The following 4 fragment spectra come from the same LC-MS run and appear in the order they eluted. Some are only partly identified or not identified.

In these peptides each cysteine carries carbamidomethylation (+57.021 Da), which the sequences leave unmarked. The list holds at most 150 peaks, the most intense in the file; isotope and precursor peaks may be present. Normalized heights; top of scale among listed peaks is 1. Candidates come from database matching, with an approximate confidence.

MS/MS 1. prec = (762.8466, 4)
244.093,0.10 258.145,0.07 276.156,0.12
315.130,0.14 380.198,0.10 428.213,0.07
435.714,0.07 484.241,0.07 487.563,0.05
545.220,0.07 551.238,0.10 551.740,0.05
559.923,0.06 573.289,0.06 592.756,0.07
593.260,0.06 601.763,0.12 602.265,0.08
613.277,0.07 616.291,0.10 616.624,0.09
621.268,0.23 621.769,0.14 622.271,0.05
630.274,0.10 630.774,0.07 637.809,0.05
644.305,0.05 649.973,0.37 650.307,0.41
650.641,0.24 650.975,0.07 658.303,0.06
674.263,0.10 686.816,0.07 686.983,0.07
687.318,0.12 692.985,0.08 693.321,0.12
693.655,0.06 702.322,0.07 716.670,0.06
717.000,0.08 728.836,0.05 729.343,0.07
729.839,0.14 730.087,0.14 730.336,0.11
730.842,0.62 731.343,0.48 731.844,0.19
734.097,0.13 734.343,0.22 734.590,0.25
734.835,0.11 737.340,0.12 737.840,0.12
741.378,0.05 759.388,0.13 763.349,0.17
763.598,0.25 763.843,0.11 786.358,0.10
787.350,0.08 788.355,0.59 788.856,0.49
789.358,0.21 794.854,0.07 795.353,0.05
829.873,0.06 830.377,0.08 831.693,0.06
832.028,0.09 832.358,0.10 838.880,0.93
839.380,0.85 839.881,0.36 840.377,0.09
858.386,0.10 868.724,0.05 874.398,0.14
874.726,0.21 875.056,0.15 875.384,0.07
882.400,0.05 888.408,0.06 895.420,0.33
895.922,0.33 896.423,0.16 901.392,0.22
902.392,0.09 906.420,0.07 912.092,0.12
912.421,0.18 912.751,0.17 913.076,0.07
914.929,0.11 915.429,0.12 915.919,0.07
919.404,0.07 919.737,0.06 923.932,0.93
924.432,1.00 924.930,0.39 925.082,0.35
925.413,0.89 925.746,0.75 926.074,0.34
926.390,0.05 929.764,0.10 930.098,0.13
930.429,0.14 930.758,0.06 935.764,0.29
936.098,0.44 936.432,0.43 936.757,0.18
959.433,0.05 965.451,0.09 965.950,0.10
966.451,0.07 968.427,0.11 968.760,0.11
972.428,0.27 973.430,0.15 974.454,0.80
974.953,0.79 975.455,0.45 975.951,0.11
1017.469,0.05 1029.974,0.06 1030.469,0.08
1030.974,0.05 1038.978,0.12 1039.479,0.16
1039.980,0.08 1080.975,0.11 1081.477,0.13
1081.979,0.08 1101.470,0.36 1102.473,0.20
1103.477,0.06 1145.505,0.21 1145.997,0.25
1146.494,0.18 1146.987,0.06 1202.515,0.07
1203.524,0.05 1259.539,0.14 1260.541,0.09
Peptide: EAMTAIAEACMLPWTAEQVM(ox)SMAFSQK
Conf.: 35%
Competing matches: EAMTAIAEACMLPWTAEQVMSM(ox)AFSQK (prob. 25%); another sequence or form (prob. 40%)
Peak assignments (top candidate): 258.145 = y2-17, 686.816 = y12^2, 728.836 = y13-17^2, 729.343 = y13-17^2 13C, 737.340 = y13^2, 737.840 = y13^2 13C, 830.377 = y14^2, 888.408 = b9, 1080.975 = y18^2, 1081.477 = y18^2 13C, 1081.979 = y18^2 13C2

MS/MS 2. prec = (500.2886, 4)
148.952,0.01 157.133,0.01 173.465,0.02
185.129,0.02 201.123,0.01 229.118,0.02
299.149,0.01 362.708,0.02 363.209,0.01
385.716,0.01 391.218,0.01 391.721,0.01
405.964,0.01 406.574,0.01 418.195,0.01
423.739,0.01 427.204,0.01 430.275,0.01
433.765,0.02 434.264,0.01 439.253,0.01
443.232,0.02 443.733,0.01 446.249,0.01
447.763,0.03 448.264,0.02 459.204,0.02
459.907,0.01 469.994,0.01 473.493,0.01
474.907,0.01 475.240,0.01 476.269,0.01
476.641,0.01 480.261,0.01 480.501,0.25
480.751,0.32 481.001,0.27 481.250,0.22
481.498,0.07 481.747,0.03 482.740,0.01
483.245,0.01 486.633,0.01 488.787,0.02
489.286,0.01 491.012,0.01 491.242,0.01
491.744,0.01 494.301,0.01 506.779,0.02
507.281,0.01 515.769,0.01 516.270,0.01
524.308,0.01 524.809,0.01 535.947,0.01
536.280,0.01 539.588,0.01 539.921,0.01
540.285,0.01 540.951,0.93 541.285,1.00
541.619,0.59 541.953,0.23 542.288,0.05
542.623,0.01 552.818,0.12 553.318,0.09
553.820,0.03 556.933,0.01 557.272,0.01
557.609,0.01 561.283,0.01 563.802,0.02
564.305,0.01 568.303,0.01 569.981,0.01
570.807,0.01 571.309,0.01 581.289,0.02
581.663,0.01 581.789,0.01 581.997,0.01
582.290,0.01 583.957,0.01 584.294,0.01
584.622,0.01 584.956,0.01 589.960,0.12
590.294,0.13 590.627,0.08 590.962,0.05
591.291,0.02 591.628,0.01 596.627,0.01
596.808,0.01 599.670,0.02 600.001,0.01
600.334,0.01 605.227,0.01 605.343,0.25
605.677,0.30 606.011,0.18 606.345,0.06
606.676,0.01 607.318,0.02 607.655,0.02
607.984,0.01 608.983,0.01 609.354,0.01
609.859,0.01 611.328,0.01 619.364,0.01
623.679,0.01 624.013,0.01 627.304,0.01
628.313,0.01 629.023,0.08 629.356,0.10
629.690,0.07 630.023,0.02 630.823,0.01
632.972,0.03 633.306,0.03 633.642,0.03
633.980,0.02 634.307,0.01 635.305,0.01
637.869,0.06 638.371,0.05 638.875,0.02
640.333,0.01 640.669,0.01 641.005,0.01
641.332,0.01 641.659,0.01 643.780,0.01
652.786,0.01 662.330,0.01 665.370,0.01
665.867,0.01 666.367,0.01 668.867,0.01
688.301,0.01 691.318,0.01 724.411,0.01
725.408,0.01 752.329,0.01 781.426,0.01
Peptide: LAARSPQGLGAFTAVVRQR
Conf.: 90%
Competing matches: none close
Calculated mass: 1997.1283 Da
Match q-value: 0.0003
Order taken from the database: R4-Q7, F12-R19
Peak assignments: 157.133 = a2, 185.129 = b2, 362.708 = b7^2, 363.209 = b7^2 13C, 391.218 = b8^2, 391.721 = b8^2 13C, 406.574 = y11^3, 439.253 = b9-17^2, 447.763 = b9^2, 448.264 = b9^2 13C, 476.269 = b10^2, 488.787 = y8^2, 489.286 = y8^2 13C, 524.308 = y9^2, 524.809 = y9^2 13C, 552.818 = y10^2, 553.318 = y10^2 13C, 553.820 = y10^2 13C2, 581.663 = y16^3, 581.997 = y16^3 13C, 605.343 = y17^3, 605.677 = y17^3 13C, 606.011 = y17^3 13C2, 606.345 = y17^3 13C3, 609.354 = y11^2, 609.859 = y11^2 13C, 629.023 = y18^3, 629.356 = y12-17^2, 637.869 = y12^2, 638.371 = y12^2 13C, 638.875 = y12^2 13C2, 724.411 = b7, 725.408 = b7 13C, 781.426 = b8

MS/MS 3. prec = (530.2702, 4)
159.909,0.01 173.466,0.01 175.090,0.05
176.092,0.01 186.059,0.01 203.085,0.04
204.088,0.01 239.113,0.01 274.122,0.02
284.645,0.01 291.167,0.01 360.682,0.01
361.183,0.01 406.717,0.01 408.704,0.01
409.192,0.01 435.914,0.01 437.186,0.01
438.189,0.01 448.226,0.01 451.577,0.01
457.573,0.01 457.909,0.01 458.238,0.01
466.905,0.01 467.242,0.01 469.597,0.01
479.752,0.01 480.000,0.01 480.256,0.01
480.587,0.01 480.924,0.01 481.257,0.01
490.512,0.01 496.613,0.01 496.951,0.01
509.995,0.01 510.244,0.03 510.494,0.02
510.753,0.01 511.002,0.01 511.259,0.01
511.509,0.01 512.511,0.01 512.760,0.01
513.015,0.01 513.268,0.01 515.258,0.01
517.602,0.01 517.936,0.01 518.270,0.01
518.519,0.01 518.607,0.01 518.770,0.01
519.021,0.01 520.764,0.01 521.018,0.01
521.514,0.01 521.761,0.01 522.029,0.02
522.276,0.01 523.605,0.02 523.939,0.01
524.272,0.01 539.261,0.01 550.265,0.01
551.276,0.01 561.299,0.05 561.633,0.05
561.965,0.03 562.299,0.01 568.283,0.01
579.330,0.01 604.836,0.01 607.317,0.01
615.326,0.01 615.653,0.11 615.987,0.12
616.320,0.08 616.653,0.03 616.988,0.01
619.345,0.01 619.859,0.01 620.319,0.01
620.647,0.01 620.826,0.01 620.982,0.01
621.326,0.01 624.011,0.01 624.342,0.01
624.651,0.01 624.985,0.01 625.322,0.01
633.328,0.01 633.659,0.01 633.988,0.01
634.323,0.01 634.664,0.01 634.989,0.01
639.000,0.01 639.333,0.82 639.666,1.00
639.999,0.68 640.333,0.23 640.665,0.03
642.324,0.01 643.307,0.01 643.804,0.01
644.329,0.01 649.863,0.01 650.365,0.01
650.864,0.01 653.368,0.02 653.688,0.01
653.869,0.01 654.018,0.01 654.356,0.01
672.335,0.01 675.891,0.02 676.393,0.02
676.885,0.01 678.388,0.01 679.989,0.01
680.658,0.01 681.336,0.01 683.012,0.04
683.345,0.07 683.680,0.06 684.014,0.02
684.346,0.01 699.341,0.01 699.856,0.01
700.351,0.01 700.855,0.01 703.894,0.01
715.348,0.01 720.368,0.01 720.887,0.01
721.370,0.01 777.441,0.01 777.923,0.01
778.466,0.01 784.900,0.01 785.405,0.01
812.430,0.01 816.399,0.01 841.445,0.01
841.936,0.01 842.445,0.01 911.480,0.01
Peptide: AMAYLESINCVHRDIAVR
Conf.: 90%
Competing matches: none close
Calculated mass: 2117.0510 Da
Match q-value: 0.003
Order taken from the database: N9-R18
Peak assignments: 175.090 = a2, 176.092 = a2 13C, 203.085 = b2, 204.088 = b2 13C, 274.122 = b3, 409.192 = a4, 437.186 = b4, 438.189 = b4 13C, 451.577 = y11^3, 479.752 = y16^4, 480.000 = y16^4 13C, 480.256 = y16^4 13C2, 480.587 = y12^3, 480.924 = y12^3 13C, 481.257 = y12^3 13C2, 512.511 = y17^4, 512.760 = y17^4 13C, 513.015 = y17^4 13C2, 513.268 = y17^4 13C3, 522.276 = a5, 523.605 = y13^3, 523.939 = y13^3 13C, 524.272 = y13^3 13C2, 550.265 = b5, 561.299 = y14^3, 561.633 = y14^3 13C, 561.965 = y14^3 13C2, 562.299 = y14^3 13C3, 615.653 = y15^3, 615.987 = y15^3 13C, 616.320 = y15^3 13C2, 616.653 = y15^3 13C3, 620.319 = y10^2, 620.826 = y10^2 13C, 621.326 = y10^2 13C2, 639.333 = y16^3, 639.666 = y16^3 13C, 639.999 = y16^3 13C2, 640.333 = y16^3 13C3, 683.012 = y17^3, 683.345 = y17^3 13C, 683.680 = y17^3 13C2, 684.014 = y17^3 13C3, 784.900 = y13^2, 785.405 = y13^2 13C, 841.445 = y14^2

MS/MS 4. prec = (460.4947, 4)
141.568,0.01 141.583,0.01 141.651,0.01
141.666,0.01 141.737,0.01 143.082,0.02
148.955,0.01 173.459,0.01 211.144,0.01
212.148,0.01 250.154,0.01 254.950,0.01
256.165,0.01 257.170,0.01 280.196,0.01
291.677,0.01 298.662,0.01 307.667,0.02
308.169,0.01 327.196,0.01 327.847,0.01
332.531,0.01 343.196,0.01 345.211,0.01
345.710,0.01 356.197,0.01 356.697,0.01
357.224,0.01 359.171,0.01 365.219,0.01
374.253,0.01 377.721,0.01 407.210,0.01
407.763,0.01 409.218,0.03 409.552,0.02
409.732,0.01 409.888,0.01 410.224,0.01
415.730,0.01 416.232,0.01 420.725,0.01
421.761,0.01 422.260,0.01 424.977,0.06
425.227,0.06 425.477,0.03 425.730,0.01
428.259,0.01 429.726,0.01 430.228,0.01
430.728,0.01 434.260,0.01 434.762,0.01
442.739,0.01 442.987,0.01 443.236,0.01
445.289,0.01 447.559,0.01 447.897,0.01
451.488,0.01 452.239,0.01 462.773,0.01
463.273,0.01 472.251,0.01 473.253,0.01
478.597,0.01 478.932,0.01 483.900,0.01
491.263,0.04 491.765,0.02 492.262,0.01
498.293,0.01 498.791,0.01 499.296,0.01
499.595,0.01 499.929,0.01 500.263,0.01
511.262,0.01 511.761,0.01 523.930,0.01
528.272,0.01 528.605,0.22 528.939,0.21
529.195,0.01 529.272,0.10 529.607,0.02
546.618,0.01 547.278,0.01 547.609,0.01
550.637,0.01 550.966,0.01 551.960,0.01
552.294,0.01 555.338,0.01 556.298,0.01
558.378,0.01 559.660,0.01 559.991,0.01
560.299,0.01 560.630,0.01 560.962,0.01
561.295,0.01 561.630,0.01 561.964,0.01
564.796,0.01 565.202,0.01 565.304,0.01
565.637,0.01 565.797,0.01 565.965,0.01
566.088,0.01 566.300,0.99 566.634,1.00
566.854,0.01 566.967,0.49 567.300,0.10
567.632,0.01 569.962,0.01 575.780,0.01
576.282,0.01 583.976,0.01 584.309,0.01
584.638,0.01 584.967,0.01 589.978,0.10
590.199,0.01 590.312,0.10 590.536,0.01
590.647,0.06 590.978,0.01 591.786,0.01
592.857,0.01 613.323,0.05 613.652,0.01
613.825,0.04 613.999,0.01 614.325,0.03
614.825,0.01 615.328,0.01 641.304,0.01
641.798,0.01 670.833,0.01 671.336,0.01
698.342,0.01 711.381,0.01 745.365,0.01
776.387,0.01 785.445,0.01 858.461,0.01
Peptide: AAISRDPFYEMLAARK
Conf.: 90%
Competing matches: none close
Calculated mass: 1837.9509 Da
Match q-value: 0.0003
Order taken from the database: A14-K16
Peak assignments: 143.082 = b2, 250.154 = b5^2, 256.165 = b3, 257.170 = b3 13C, 298.662 = b6-18^2, 307.667 = b6^2, 308.169 = b6^2 13C, 327.847 = y8^3, 343.196 = b4, 345.211 = y6^2, 345.710 = y6^2 13C, 356.197 = b7^2, 356.697 = b7^2 13C, 357.224 = y3-17, 374.253 = y3, 409.218 = y10^3, 409.552 = y10^3 13C, 409.732 = y7^2, 409.888 = y10^3 13C2, 410.224 = y10^3 13C3, 420.725 = b8-18^2, 424.977 = y14^4, 425.227 = y14^4 13C, 425.477 = y14^4 13C2, 425.730 = y14^4 13C3, 428.259 = y4-17, 429.726 = b8^2, 430.228 = b8^2 13C, 430.728 = b8^2 13C2, 442.739 = y15^4, 442.987 = y15^4 13C, 443.236 = y15^4 13C2, 445.289 = y4, 447.559 = y11^3, 447.897 = y11^3 13C, 472.251 = ISRD internal, 473.253 = ISRD internal 13C, 491.263 = y8^2, 491.765 = y8^2 13C, 492.262 = y8^2 13C2, 499.595 = y12^3, 499.929 = y12^3 13C, 500.263 = y12^3 13C2, 511.262 = b9^2, 511.761 = b9^2 13C, 528.605 = y13^3, 528.939 = y13^3 13C, 529.272 = y13^3 13C2, 529.607 = y13^3 13C3, 564.796 = y9^2, 566.300 = y14^3, 566.634 = y14^3 13C, 566.967 = y14^3 13C2, 567.300 = y14^3 13C3, 575.780 = b10^2, 576.282 = b10^2 13C, 589.978 = y15^3, 590.312 = y15^3 13C, 590.647 = y15^3 13C2, 590.978 = y15^3 13C3, 613.323 = y10^2, 613.825 = y10^2 13C, 614.325 = y10^2 13C2, 614.825 = y10^2 13C3, 641.304 = b11^2, 670.833 = y11^2, 671.336 = y11^2 13C, 711.381 = b7

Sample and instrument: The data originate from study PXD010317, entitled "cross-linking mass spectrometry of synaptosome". The sample was taken from Mus musculus. Cross-linking mass spectrometry with the MS-cleavable cross-linker DSSO was used to map protein-protein interactions and complex architecture in synaptosome and microsome fractions from mouse hippocampus and cerebellum. Each preparation was fractionated by strong cation exchange and the later, higher-charged fractions were analysed by LC-MS. Sample conditions: run type: fraction series; strain: C57BL/6; material: hippocampus; extract: synaptosome fraction; treatment: DSSO cross-linking; fraction: SCX fraction 19. Enzyme: trypsin. MS instrument: LTQ Orbitrap Elite | fragmentation: CID.